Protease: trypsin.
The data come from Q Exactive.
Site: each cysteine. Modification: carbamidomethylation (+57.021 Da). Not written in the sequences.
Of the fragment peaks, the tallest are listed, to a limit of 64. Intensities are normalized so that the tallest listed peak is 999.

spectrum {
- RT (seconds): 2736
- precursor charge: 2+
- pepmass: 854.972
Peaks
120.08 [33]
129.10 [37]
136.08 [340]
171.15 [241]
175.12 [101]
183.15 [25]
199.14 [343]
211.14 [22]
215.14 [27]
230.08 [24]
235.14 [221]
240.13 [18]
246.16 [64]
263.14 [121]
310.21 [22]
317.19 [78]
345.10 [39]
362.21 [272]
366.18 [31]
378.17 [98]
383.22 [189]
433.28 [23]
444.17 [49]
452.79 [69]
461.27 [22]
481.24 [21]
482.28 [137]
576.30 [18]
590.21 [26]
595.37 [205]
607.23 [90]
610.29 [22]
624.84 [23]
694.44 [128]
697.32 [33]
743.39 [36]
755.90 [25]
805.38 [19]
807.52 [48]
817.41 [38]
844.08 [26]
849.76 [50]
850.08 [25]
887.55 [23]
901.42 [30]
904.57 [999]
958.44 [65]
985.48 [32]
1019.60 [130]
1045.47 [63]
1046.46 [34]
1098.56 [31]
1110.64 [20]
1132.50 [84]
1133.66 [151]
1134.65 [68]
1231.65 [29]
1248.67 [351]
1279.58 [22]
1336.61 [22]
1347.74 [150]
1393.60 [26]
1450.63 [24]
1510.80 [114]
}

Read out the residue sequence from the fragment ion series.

Precursor (2+) at m/z 854.972: neutral mass 1707.929 Da.

Start at 19.018 (water plus a proton) and follow the y series from the C-terminus:
y1 175.12: +156.10 = R
y2 246.16: +71.04 = A
y3 383.22: +137.06 = H
y4 482.28: +99.06 = V
y5 595.37: +113.09 = L/I
y6 694.44: +99.07 = V
y7 807.52: +113.08 = L/I
y8 904.57: +97.05 = P
y9 1019.60: +115.03 = D
y11 1248.67: +229.07 = a gap that fits D + N (order open)
y12 1347.74: +99.07 = V
y13 1510.80: +163.06 = Y
From the end of the y ladder to the whole peptide (MH+): 198.14 = a gap consistent with V + V

b series | from N-terminus | start H+ (1.007):
b2 199.14: +198.13 = a gap consistent with V + V
b3 362.21: +163.07 = Y
b4 461.27: +99.06 = V
b5 576.30: +115.03 = D

Across the two ladders, b 576.30 to the complement of y 1019.60: 114.04 = N

These steps get as far as [198.13 Da]YVDNDPLVLVHAR, leaving the gaps open. Read L as L or I.

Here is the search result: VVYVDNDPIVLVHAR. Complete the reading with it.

VV weighs 198.137, for the gap of 198.13.
Whole peptide: calculated 1707.931 Da, measured 1707.929.

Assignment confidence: secure, 99%
Assignments: 136.08 (imm(Y)), 171.15 (a2), 175.12 (y1), 183.15 (PI-CO internal), 199.14 (b2), 211.14 (PI internal), 230.08 (DN internal), 235.14 (VY-CO internal), 246.16 (y2), 263.14 (VY internal), 310.21 (PIV internal), 345.10 (DND internal), 362.21 (b3), 366.18 (y3-NH3), 378.17 (YVD internal), 383.22 (y3), 433.28 (a4), 444.17 (VDND internal), 452.79 (y8 2+), 461.27 (b4), 482.28 (y4), 576.30 (b5), 595.37 (y5), 624.84 (y11 2+), 694.44 (y6), 755.90 (y13 2+), 807.52 (y7), 887.55 (y8-NH3), 904.57 (y8), 1019.60 (y9), 1231.65 (y11-NH3), 1248.67 (y11), 1347.74 (y12), 1510.80 (y13)
Probably mixed in: GSLGGGFSSGGFSGGSFSR, charge 2, m/z 854.39; its peaks: 610.29 (y6), 697.32 (y7), 901.42 (y9), 958.44 (y10), 1045.47 (y11), 1132.50 (y12), 1450.63 (y16)